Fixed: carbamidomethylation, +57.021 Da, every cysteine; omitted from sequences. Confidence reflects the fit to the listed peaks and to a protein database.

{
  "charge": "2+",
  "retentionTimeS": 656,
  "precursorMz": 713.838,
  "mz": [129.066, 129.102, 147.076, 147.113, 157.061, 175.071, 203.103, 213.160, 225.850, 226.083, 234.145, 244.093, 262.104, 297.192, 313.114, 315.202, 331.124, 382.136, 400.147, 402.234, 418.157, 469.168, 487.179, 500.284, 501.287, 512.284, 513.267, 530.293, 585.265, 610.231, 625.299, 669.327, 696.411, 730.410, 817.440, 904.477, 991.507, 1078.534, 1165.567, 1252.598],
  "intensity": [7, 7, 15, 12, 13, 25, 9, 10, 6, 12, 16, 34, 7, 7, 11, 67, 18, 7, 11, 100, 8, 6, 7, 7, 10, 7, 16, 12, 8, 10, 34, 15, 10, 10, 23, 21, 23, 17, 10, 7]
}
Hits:
- SSSSSSSSSIQPASK (confidence 0.99)
Formula: C55H95N17O27 | Protein match: Elongator complex protein 5 (A0A0F7SKP5) | Protein positions: 203-217 | Taxon: Phaffia rhodozyma | Measured neutral mass: 1425.661 Da | Order not shown by the fragments: S9-I10, P12-A13
Ions assigned: 147.113 y1 | 234.145 y2 | 402.234 y4 | 530.293 y5 | 730.410 y7 | 817.440 y8 | 904.477 y9 | 991.507 y10 | 1078.534 y11 | 1165.567 y12 | 1252.598 y13 | 175.071 b2 | 262.104 b3 | 610.231 b7 | 129.102 y1-H2O | 512.284 y5-H2O | 513.267 y5-NH3 | 157.061 b2-H2O | 244.093 b3-H2O | 331.124 b4-H2O | 418.157 b5-H2O | 147.076 a2

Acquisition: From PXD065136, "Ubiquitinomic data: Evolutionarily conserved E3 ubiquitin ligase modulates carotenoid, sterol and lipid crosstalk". The sample analysed here came from Phaffia rhodozyma. The protein sample was treated with trypsin for digestion. Instrument: Q Exactive HF-X (fragmentation by HCD).